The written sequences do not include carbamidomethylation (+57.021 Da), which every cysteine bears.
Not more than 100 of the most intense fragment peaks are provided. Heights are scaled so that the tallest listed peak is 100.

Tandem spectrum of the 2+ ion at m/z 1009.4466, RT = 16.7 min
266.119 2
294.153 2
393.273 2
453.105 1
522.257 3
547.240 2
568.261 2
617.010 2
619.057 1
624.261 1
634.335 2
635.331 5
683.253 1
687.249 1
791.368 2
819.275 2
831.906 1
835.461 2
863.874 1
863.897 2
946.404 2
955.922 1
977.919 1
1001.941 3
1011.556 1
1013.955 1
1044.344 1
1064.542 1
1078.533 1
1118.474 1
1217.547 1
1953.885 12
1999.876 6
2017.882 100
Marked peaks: y2 +M(ox)K at 294.153, y4 +ID at 522.257, y5 +L at 635.331, p at 2017.882
Potential peptides:
1. YEQSPDHHHDHLIDM(ox)K | 60%
2. something else | 40%
Neutral mass: 2016.879 Da

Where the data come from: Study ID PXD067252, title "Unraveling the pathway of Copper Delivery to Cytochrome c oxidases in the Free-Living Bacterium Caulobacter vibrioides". The biological source of the sample is Caulobacter vibrioides NA1000. Sample details: strain: NA1000; material: whole cells. enzyme=trypsin. MS/MS acquired on timsTOF Pro.